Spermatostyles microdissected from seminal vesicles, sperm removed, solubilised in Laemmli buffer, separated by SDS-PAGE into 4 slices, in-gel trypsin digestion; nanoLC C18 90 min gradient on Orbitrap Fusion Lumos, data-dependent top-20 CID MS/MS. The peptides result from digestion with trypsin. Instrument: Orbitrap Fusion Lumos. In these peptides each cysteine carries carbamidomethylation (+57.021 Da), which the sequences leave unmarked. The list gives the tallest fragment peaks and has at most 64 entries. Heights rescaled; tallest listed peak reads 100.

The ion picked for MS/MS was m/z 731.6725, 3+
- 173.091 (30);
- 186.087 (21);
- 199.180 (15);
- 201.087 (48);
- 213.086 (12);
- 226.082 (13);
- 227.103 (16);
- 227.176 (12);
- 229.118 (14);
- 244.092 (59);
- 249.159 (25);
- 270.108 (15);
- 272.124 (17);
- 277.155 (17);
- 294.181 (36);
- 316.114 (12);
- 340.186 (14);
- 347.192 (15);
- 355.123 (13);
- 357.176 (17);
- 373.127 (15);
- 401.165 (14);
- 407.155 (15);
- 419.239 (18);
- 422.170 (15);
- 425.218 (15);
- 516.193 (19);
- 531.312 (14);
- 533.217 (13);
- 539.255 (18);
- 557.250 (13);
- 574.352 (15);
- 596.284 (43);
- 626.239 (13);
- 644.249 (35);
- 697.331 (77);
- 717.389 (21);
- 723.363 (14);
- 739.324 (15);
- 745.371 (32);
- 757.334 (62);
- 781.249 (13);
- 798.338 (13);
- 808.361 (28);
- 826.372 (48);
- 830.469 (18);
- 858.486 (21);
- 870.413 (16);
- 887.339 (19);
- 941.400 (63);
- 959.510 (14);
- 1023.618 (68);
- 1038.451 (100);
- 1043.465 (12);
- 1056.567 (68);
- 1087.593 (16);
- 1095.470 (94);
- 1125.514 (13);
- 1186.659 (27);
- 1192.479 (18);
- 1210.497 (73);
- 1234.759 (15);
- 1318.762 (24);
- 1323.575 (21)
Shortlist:
1. AEAEDQLILDGPDETGNMFK | 99%
Formula: C93H145N23O36S
Precursor mass error: +0.6 ppm
Matched intensity: 63%
Cleavages seen: 17 of 19
Protein: Cytochrome c domain-containing protein (g.21650, A0A1B6GMI2)
Observed mass: 2191.996 Da
Ion assignments:
* 173.09 = a2
* 199.18 = internal-LI-CO
* 201.09 = b2
* 213.09 = internal-PD
* 227.18 = internal-LI
* 229.12 = internal-LD
* 244.09 = internal-DQ
* 270.11 = internal-DGP
* 272.12 = b3
* 277.16 = y2-NH3
* 294.18 = y2
* 316.11 = internal-AED
* 357.18 = internal-DQL
* 401.17 = b4
* 425.22 = y3
* 516.19 = b5
* 539.26 = y4
* 596.28 = y5
* 626.24 = b6-H2O
* 644.25 = b6
* 697.33 = y6
* 739.32 = b7-H2O
* 757.33 = b7
* 808.36 = y7-H2O
* 826.37 = y7
* 870.41 = b8
* 941.40 = y8
* 1038.45 = y9
* 1095.47 = y10
* 1192.48 = y11-H2O
* 1210.50 = y11
* 1323.58 = y12